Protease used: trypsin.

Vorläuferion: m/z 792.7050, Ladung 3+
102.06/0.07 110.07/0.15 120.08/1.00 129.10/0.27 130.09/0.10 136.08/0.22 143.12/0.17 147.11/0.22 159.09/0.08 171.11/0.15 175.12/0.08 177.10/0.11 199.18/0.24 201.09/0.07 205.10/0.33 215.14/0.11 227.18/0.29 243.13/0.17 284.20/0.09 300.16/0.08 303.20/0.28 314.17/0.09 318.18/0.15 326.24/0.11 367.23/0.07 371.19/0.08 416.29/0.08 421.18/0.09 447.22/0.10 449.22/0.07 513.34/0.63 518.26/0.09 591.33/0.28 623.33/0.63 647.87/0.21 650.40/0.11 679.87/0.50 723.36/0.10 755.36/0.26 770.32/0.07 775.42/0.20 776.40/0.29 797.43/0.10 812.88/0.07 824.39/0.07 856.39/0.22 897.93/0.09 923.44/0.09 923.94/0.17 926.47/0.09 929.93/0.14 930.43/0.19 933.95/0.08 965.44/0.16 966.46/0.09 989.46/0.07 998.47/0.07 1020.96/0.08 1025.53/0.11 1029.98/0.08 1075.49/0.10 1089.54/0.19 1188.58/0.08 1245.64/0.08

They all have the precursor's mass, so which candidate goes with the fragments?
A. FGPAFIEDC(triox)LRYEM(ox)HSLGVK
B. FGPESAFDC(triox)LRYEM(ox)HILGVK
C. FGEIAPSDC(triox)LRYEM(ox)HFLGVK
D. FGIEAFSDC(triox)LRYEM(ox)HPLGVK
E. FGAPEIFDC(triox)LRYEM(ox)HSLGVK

Answer: D

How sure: 0.85
Peak annotations: y1 147.11 | y3 303.20 | y4 416.29 | y5 513.34 | y6 650.40 | y7 797.43 | y8 926.47 | y9 1089.54 | y10 1245.64 | y10²⁺ 623.33 | y11²⁺ 679.87 | y12²⁺ 755.36 | y13²⁺ 812.88 | y14²⁺ 856.39 | y15²⁺ 929.93 | y16²⁺ 965.44 | y17²⁺ 1029.98 | b2 205.10 | b3 318.18 | b4 447.22 | b5 518.26 | y1-H2O 129.10 | y1-NH3 130.09 | y9-CH4SO 1025.53 | y10-CH4SO²⁺ 591.33 | y11-CH4SO²⁺ 647.87 | y12-CH4SO²⁺ 723.36 | y14-CH4SO²⁺ 824.39 | y17-H2O²⁺ 1020.96 | a2 177.10 | int(GI-CO) 143.12 | int(GI) 171.11 | int(EA) 201.09 | int(IE-CO) 215.14 | int(IE) 243.13 | int(GIE) 300.16 | int(IEA) 314.17 | int(PLGV) 367.23 | int(GIEA) 371.19 | int(C(triox)LR) 421.18 | int(RYE) 449.22 | E immonium 102.06 | H immonium 110.07 | F immonium 120.08 | Y immonium 136.08 | y15²⁺ isotope 930.43